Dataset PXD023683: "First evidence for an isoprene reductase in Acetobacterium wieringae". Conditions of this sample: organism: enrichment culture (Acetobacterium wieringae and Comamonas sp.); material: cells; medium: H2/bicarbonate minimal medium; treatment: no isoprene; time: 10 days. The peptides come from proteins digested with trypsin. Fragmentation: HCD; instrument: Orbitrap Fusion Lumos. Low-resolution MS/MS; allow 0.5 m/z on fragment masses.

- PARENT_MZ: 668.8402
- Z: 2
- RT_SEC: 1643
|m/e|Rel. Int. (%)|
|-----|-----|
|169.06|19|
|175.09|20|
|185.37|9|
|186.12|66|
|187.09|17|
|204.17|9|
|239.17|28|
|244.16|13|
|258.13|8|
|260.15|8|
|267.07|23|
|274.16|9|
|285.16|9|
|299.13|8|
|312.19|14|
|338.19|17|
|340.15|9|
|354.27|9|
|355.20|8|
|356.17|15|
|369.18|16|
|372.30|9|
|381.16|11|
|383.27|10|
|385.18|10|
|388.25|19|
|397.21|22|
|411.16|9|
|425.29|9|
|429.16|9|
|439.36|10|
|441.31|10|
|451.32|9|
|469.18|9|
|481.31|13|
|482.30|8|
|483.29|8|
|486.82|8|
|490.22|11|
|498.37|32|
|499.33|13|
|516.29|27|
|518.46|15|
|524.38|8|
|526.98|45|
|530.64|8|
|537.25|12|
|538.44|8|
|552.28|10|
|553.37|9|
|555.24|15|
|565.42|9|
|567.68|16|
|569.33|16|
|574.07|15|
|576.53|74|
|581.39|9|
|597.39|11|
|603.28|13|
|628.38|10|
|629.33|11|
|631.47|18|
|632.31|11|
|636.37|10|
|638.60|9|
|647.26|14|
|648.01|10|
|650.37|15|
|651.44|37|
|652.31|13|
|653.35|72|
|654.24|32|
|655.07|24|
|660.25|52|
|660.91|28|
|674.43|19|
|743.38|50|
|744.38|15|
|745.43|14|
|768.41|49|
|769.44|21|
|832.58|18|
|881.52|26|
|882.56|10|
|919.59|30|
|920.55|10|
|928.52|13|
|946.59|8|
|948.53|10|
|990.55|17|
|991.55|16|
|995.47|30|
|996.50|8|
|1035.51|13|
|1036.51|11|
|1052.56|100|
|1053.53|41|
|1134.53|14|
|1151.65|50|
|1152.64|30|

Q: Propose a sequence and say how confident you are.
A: GQVGNLDHQNVR
How sure: very strong, 99%
Other possibilities: n/a

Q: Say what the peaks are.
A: 169.06 -> b(2)-NH3; 175.09 -> y(1); 186.12 -> b(2); 267.07 -> b(3)-H2O; 274.16 -> y(2); 285.16 -> b(3); 388.25 -> y(3); 441.31 -> y(7)^2; 498.37 -> y(8)^2 or y(4)-H2O; 516.29 -> y(4); 526.98 -> y(9)^2; 552.28 -> b(6)-NH3; 569.33 -> b(6); 576.53 -> y(10)^2; 636.37 -> y(5)-NH3; 653.35 -> y(5); 654.24 -> y(5) 13C; 660.25 -> p-H2O^2; 768.41 -> y(6); 769.44 -> y(6) 13C; 881.52 -> y(7); 882.56 -> y(7) 13C; 995.47 -> y(8); 996.50 -> y(8) 13C; 1035.51 -> y(9)-NH3 or a(10); 1052.56 -> y(9); 1053.53 -> y(9) 13C; 1151.65 -> y(10); 1152.64 -> y(10) 13C

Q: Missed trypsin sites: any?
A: No site was missed.

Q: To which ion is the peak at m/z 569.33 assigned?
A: The peak at m/z 569.33 belongs to b(6), i.e. the first 6 residues (GQVGNL), charge 1+.